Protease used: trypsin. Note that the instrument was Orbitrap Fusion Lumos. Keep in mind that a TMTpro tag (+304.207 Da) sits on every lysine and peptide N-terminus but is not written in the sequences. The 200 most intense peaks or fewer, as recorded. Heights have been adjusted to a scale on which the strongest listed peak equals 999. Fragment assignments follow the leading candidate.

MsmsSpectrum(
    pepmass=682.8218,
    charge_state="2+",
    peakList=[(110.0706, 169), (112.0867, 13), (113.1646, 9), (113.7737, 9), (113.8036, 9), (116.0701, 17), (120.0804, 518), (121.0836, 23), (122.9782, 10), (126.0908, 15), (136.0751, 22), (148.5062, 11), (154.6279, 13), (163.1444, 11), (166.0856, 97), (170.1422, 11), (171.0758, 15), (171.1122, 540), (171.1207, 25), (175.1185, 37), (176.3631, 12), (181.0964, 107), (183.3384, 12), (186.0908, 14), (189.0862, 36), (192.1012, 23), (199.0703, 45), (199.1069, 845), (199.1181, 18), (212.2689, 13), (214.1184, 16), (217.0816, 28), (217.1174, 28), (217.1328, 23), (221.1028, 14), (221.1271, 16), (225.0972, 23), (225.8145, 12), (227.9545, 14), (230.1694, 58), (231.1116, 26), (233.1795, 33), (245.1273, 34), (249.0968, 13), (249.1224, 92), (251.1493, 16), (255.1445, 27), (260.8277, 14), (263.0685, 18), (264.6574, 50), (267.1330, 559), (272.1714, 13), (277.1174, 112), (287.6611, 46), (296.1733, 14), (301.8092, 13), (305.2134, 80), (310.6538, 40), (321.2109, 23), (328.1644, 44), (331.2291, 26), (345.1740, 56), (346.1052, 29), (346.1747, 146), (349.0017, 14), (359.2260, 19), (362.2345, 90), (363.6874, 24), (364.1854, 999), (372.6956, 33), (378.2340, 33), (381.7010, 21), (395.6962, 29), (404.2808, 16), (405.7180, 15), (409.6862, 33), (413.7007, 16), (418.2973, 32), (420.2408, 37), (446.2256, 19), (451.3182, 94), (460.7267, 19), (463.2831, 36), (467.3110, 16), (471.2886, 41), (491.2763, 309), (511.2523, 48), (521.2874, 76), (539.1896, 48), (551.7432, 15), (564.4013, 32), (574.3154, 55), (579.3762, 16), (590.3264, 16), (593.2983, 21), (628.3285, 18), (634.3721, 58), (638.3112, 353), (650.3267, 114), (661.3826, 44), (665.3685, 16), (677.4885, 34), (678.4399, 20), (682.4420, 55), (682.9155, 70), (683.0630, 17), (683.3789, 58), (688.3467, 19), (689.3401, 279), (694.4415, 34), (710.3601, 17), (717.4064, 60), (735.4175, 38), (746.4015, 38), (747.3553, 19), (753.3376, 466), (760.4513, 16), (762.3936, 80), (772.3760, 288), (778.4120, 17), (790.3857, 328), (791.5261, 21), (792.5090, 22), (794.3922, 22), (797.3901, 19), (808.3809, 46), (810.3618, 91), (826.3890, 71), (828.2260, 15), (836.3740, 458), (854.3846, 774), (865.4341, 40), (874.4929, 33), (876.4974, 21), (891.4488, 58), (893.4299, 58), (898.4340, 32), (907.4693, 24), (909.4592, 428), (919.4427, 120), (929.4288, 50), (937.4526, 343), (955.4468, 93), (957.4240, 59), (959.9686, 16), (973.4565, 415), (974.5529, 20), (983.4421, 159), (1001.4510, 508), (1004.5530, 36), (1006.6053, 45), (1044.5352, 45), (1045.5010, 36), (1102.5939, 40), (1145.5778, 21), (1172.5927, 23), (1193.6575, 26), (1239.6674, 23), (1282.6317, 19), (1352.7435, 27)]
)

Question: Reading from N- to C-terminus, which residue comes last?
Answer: Phenylalanine (F)

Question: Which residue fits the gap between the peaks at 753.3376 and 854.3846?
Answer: Taking the difference yields 101.0470, in agreement with threonine (T), residue mass 101.0477.

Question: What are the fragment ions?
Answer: 166.0856 y1, 267.1330 y2, 364.1854 y3, 511.2523 y4, 362.2345 b1, 491.2763 b2, 638.3112 b3, 753.3376 b4, 854.3846 b5, 1001.4510 b6, 249.1224 y2-H2O, 346.1747 y3-H2O, 810.3618 y7-CH4SO, 574.3154 b3-CH4SO, 689.3401 b4-CH4SO, 790.3857 b5-CH4SO, 836.3740 b5-H2O, 937.4526 b6-CH4SO, 983.4421 b6-H2O, 463.2831 a2, 826.3890 a5, 973.4565 a6, 171.1122 int. PT-CO, 181.0964 int. PT-H2O, 189.0862 int. DT-CO, 199.0703 int. DT-H2O, 199.1069 int. PT, 217.0816 int. DT, 217.1328 int. FP-CO, 245.1273 int. FP, 263.0685 int. M[+15.9949]D, 120.0804 immonium F, 305.2134 tag ion, 121.0836 immonium F M+1

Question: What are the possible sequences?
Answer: GEM[+15.9949]DTFPTF
How sure: 99%
Other candidates: nothing close

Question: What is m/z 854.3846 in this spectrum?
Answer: That's b5 at m/z 854.3846, in other words the first 5 residues (GEMDT), charge 1+.

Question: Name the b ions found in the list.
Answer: b1, b2, b3, b4, b5 and b6.

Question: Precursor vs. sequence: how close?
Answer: 0.0 ppm, based on a calculated m/z of 682.8218.